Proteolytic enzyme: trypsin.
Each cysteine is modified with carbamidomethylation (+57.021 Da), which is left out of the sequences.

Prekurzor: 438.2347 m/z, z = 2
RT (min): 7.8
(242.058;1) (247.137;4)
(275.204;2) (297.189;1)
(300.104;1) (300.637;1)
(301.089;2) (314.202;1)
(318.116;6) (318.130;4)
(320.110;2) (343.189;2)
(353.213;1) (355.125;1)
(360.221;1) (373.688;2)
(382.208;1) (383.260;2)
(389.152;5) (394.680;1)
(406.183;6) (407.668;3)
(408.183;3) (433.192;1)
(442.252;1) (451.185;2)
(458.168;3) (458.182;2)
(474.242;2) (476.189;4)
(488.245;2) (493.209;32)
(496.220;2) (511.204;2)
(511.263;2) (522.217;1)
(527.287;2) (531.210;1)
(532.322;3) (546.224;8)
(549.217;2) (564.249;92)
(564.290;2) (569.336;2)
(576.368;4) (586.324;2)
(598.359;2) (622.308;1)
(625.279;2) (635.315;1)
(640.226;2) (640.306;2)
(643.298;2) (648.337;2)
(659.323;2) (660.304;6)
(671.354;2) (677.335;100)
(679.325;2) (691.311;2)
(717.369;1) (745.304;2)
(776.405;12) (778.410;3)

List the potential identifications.
VVIASACR
How sure: 99%
Competing matches: n/a

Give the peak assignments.
m/z 406.183: y3
m/z 493.209: y4
m/z 564.249: y5
m/z 677.335: y6
m/z 776.405: y7
m/z 383.260: b4
m/z 318.116: y2-NH3
m/z 389.152: y3-NH3
m/z 476.189: y4-NH3
m/z 659.323: y6-H2O
m/z 660.304: y6-NH3

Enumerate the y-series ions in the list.
y3, y4, y5, y6 and y7.

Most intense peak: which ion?
m/z 677.335 is labelled y6, which refers to the last 6 residues (IASACR), charge 1+.

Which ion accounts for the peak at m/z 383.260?
Ion: b4. m/z: 383.260. Corresponds to the first 4 residues (VVIA), charge 1+.